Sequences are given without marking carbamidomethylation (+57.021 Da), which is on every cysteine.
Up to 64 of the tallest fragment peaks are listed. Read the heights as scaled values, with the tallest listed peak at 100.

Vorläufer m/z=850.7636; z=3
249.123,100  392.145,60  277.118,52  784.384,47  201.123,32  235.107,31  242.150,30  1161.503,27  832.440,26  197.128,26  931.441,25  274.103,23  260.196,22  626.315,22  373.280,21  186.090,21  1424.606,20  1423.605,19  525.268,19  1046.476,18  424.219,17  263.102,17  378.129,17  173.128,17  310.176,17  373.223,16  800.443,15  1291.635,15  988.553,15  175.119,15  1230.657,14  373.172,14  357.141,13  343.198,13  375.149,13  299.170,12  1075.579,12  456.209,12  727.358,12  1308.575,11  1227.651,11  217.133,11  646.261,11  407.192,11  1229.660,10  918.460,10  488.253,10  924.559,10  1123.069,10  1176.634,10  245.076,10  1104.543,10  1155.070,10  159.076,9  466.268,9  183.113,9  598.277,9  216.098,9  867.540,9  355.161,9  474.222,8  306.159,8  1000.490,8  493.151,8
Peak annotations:
b3: 242.150
y2: 260.196
b4: 343.198
y3: 373.280
y8++: 466.268
b7-H2O: 598.277
y15-CH4SO++: 800.443
y15++: 832.440
y17++: 918.460
y9: 988.553
y10: 1075.579
y21++: 1104.543
y22-CH4SO++: 1123.069
y22++: 1155.070
y11: 1176.634
y12-CH4SO: 1227.651
Candidate: AAVTGDTVGDPFKDTSGPSM[Oxidation]NILIK (prob. 0.90)
Chemical formula: C110H180N28O39S
Monoisotopic mass: 2549.2683 Da
Error: +0.3 ppm
Share of listed intensity explained: 20%
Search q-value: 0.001
Precursor neutral mass: 2549.269 Da
Residues the ladder does not order: A1-V3, G5-V8, G9-D10, P11-D14, P18-I22, I24-K25

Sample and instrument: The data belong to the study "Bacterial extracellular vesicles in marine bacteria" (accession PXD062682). Conditions of this sample: organism: marine metagenome; setting: surface seawater, about 6 m depth, South Pacific Ocean. Cleavage enzyme: trypsin. Instrument = Q Exactive HF; fragmentation = HCD.